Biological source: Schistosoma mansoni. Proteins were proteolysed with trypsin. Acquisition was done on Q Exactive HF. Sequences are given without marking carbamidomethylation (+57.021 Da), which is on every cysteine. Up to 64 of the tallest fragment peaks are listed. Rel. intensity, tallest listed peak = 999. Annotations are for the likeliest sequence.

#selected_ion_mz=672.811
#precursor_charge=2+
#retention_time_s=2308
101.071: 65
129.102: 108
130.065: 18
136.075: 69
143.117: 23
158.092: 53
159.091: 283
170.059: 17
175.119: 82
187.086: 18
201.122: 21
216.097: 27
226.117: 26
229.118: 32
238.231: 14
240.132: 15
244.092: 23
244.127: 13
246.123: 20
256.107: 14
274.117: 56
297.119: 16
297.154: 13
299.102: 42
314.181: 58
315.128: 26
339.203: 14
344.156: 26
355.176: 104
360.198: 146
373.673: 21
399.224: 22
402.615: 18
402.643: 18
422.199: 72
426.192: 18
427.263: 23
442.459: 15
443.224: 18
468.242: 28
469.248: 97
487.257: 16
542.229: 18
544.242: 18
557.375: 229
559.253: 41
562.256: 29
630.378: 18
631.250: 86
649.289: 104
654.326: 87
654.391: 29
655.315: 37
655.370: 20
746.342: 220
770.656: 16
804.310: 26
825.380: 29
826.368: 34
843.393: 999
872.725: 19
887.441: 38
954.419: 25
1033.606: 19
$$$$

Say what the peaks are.
158.092 y1-NH3+, 159.091 immonium W, 175.119 y1+, 246.123 internal-SW-CO, 256.107 internal-SW-H2O, 274.117 internal-SW, 355.176 b3-H2O+, 360.198 y4+, 373.673 y8++, 422.199 y9++, 544.242 y6-H2O+, 562.256 y6+, 649.289 y7+, 746.342 y8+, 825.380 y9-H2O+, 826.368 y9-NH3+, 843.393 y9+, 954.419 y10-H2O+

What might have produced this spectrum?
VSWEPPSSDGGAR
Chance of being right: 99%